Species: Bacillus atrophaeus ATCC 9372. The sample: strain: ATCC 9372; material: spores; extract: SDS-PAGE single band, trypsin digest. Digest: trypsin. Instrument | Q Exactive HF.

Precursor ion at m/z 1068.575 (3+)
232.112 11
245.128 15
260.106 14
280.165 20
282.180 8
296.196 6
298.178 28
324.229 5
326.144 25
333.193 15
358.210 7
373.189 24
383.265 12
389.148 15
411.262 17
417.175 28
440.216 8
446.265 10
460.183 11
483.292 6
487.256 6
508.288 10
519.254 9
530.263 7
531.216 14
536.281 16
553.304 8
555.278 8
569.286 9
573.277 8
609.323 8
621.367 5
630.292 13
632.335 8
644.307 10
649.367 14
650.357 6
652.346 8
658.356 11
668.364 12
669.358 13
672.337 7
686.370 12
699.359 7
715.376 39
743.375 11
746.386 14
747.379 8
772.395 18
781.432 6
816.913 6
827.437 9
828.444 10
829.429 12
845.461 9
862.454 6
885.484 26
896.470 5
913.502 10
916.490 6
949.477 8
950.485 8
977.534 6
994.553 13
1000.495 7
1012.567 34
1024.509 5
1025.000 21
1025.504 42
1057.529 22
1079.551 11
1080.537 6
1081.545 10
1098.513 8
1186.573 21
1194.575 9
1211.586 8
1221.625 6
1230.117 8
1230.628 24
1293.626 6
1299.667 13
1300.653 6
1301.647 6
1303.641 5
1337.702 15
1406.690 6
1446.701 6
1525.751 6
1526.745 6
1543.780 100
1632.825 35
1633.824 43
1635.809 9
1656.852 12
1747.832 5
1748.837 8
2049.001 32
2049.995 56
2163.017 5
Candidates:
1. ITVTDGVLNVPNNPIIPFIEGDGIGPDIWK	0.99
PTMs: none | Backbone bonds with an ion: 13 of 29 | Organism: Bacillus atrophaeus | Order not shown by the fragments: I1-V7, L8-N9, P11-N13, P14-I15, P17-F18, G21-D22, G23-I24, P26-I28, W29-K30
Peak labels: 296.20 (b3-H2O+) | 324.23 (internal PII) | 326.14 (internal PNN) | 333.19 (y2+) | 358.21 (internal IPF) | 487.26 (internal PFIE) | 536.28 (internal PNNPI) | 569.29 (b6-H2O+) | 649.37 (internal PNNPII) | 658.36 (y5+) | 668.36 (b7-H2O+) | 686.37 (b7+) | 715.38 (y6+) | 772.40 (y14++) | 885.48 (y8+) | 896.47 (b9-NH3+) | 913.50 (b9+) | 994.55 (b10-H2O+) | 1012.57 (b10+) | 1057.53 (y10+) | 1186.57 (y11+) | 1299.67 (y12+) | 1337.70 (b13+) | 1525.75 (y14-H2O+) | 1526.75 (y14-NH3+) | 1543.78 (y14+) | 1656.85 (y15+)